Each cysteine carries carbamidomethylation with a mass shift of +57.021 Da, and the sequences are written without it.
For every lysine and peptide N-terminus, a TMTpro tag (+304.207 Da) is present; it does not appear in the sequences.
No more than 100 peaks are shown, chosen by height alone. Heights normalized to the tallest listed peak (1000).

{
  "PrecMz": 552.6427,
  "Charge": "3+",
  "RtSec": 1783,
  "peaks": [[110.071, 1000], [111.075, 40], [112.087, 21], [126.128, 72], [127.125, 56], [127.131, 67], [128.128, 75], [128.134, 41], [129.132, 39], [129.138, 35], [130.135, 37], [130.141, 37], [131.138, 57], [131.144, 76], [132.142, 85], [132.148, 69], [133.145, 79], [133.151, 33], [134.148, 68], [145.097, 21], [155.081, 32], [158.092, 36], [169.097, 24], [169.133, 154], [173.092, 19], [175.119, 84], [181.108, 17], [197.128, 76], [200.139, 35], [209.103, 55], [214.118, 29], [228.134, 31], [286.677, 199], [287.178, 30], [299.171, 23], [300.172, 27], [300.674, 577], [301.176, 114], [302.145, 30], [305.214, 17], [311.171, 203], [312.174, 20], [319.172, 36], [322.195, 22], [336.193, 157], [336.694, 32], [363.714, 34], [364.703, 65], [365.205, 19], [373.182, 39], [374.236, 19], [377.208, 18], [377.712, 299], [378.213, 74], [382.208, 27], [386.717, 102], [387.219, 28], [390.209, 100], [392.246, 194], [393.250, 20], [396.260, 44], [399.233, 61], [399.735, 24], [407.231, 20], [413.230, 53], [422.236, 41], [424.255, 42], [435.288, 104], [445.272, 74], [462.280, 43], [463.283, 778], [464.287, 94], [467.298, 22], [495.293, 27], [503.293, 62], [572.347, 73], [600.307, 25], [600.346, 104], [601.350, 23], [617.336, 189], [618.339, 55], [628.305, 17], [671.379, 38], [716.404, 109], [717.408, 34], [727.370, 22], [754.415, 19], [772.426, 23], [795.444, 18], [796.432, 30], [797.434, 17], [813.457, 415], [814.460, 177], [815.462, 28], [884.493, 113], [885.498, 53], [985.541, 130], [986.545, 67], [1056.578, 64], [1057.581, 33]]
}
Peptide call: SAHATAPVNIAGSR
ID confidence: almost certain, 99%
PTMs: only the fixed ones | Molecular formula: C64[13C]7H119N21[15N]2O22 | Monoisotopic mass: 1654.9076 Da | Mass error: -0.8 ppm | Matched intensity: 92% | Backbone bonds with an ion: 12 of 13 | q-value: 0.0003 | From protein: Serine/arginine repetitive matrix protein 2 (SRRM2, Q9UQ35) | Residues: 2343-2356 | Observed mass: 1654.906 Da | Residues the ladder does not order: G12-S13
Annotated peaks: 175.119 -> y1 | 319.172 -> y3 | 390.209 -> y4 | 503.293 -> y5 | 617.336 -> y6 | 716.404 -> y7 | 813.457 -> y8 | 407.231 -> y8^2 | 884.493 -> y9 | 985.541 -> y10 | 1056.578 -> y11 | 392.246 -> b1 | 463.283 -> b2 | 600.346 -> b3 | 300.674 -> b3^2 | 671.379 -> b4 | 336.193 -> b4^2 | 772.426 -> b5 | 386.717 -> b5^2 | 422.236 -> b6^2 | 158.092 -> y1-NH3 | 302.145 -> y3-NH3 | 373.182 -> y4-NH3 | 600.307 -> y6-NH3 | 795.444 -> y8-H2O | 796.432 -> y8-NH3 | 445.272 -> b2-H2O | 754.415 -> b5-H2O | 377.712 -> b5-H2O^2 | 413.230 -> b6-H2O^2 | 435.288 -> a2 | 572.347 -> a3 | 145.097 -> internal AT-CO | 155.081 -> internal AT-H2O | 169.097 -> internal AP | 169.133 -> internal PV-CO | 173.092 -> internal AT | 181.108 -> internal AH-CO | 197.128 -> internal PV | 200.139 -> internal NI-CO | 209.103 -> internal AH | 214.118 -> internal VN | 228.134 -> internal NI | 299.171 -> internal NIA | 311.171 -> internal PVN | 382.208 -> internal APVN | 424.255 -> internal PVNI | 495.293 -> internal PVNIA | 110.071 -> imm H | 112.087 -> imm R-NH3 | 305.214 -> tag ion | 126.128 -> reporter ion | 127.125 -> reporter ion | 127.131 -> reporter ion | 128.128 -> reporter ion | 128.134 -> reporter ion | 129.132 -> reporter ion | 129.138 -> reporter ion | 130.135 -> reporter ion | 130.141 -> reporter ion | 131.138 -> reporter ion | 131.144 -> reporter ion | 132.142 -> reporter ion | 132.148 -> reporter ion | 133.145 -> reporter ion | 133.151 -> reporter ion | 134.148 -> reporter ion | 111.075 -> imm H iso1 | 301.176 -> b3^2 iso1 | 312.174 -> internal PVN iso1 | 336.694 -> b4^2 iso1 | 378.213 -> b5-H2O^2 iso1 | 387.219 -> b5^2 iso1 | 393.250 -> b1 iso1 | 464.287 -> b2 iso1 | 601.350 -> b3 iso1 | 618.339 -> y6 iso1 | 717.408 -> y7 iso1 | 797.434 -> y8-NH3 iso1 | 814.460 -> y8 iso1 | 815.462 -> y8 iso2 | 885.498 -> y9 iso1 | 986.545 -> y10 iso1 | 1057.581 -> y11 iso1

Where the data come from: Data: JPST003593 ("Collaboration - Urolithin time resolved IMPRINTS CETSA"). The sample under study is from Homo sapiens. Sample details: strain: HEK293; material: cells; fraction: 8. Proteins were digested with trypsin. Fragmentation by HCD; spectra measured on Q Exactive.